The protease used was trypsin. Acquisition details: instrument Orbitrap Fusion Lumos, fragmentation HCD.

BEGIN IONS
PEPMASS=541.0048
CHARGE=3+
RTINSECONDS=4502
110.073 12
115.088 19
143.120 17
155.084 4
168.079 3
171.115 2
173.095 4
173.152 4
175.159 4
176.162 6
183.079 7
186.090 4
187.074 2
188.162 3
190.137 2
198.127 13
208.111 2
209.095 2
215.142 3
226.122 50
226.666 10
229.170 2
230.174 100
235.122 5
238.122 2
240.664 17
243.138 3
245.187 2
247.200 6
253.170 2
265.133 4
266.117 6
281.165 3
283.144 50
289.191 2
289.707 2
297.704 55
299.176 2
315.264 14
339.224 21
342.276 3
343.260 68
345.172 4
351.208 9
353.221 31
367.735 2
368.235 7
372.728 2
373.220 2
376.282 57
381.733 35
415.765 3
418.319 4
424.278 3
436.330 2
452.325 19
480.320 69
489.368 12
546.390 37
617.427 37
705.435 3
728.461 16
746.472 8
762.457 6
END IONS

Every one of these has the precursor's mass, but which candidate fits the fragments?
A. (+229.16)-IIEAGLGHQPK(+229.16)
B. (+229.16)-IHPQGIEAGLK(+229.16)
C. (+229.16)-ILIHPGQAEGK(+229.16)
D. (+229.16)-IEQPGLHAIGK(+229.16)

(B)

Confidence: 99%
Assignments:
  376.28 y1
  489.37 y2
  245.19 y2(2+)
  546.39 y3
  617.43 y4
  746.47 y5
  343.26 b1
  480.32 b2
  240.66 b2(2+)
  289.19 b3(2+)
  705.44 b4
  353.22 b4(2+)
  762.46 b5
  381.73 b5(2+)
  728.46 y5-H2O
  372.73 b5-H2O(2+)
  373.22 b5-NH3(2+)
  315.26 a1
  452.33 a2
  143.12 int GI-CO
  171.12 int GI
  186.09 int QG
  198.13 int PQ-CO
  215.14 int IE-CO
  226.12 int PQ
  235.12 int HP
  243.14 int IE
  283.14 int PQG
  299.18 int QGI
  110.07 Imm-H
  230.17 cleaved tag